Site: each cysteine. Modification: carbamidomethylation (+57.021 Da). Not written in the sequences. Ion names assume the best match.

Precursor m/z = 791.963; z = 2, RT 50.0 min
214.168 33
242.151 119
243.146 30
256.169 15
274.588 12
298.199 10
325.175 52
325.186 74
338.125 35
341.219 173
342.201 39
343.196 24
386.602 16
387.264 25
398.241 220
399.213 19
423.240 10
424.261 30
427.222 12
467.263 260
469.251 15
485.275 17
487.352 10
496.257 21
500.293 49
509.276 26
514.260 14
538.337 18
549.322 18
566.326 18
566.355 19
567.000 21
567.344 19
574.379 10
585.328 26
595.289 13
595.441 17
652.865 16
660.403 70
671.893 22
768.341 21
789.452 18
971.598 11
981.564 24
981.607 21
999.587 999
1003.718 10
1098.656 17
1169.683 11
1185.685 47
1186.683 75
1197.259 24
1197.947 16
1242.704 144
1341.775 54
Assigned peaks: 387.264 y3; 660.403 y6; 789.452 y7; 999.587 y9; 500.293 y9^2; 1098.656 y10; 1185.685 y11; 1242.704 y12; 1341.775 y13; 242.151 b2; 341.219 b3; 398.241 b4; 485.275 b5; 981.564 y9-H2O; 467.263 b5-H2O; 566.326 b6-H2O; 343.196 int. VVGS; 427.222 int. PLES
What it could be:
  [Carbamyl]-VVVGSVPLESSVLVR, probability 0.90
Formula: C70H123N19O22
Explained intensity: 73%
Backbone bonds with an ion: 8 of 14
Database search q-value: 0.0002

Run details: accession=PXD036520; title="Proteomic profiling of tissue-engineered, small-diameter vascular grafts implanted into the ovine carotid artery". Organism(s): Ovis aries. The digestion used trypsin. Instrument used: timsTOF Pro.